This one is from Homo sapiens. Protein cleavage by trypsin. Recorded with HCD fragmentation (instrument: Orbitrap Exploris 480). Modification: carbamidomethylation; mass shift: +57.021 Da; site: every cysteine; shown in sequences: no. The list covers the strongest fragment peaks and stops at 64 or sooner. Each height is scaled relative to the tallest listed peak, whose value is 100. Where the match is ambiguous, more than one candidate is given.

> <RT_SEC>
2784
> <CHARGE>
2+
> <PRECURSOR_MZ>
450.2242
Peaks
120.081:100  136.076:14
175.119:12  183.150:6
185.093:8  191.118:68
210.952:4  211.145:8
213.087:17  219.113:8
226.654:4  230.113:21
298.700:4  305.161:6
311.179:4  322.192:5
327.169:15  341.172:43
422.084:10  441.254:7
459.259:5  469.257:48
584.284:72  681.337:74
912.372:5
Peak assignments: 175.119 = y1 +R | 469.257 = y3 +FF | 584.284 = y4 +D | 681.337 = y5 +P | 341.172 = y5++ | 219.113 = b2 +AF | 305.161 = y2-NH3 | 191.118 = a2 | 185.093 = internal-PD-CO | 213.087 = internal-PD | 120.081 = Imm-F
Candidate: AFPDFFR
Estimated confidence: 99%
Calculated mass: 898.4337 Da
Mass error: +0.1 ppm
Explained intensity: 80%
Cleavages seen: 4 of 6
Neutral mass: 898.434 Da
Specificity: one end was not made by the enzyme